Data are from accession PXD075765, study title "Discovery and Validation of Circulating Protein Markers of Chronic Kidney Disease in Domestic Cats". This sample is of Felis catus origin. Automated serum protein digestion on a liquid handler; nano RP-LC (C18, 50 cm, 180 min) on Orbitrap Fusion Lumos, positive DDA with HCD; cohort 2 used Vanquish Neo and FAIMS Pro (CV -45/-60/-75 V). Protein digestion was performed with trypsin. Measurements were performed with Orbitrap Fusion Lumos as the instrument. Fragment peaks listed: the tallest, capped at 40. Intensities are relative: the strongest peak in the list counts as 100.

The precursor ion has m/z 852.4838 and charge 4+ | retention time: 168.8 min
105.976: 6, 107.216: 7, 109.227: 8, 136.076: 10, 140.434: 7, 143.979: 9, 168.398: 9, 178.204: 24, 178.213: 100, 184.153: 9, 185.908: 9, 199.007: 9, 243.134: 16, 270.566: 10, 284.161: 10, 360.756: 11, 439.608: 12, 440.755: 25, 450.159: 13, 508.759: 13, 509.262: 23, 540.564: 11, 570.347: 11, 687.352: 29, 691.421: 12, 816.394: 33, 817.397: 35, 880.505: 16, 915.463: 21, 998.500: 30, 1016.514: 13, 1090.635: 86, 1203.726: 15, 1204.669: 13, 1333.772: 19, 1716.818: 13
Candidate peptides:
#1 [TMT6plex]-GGVEDEVTLSAYITIALLEIPLPATHTVVR: low
Observed mass: 3405.906 Da
Identified fragments: 1090.635 (y10); 816.394 (b6); 998.500 (b8-H2O); 687.352 (b5); 440.755 (y8^2+); 915.463 (b7); 880.505 (y8); 1203.726 (y11); 1016.514 (b8); 136.076 (imm. Y)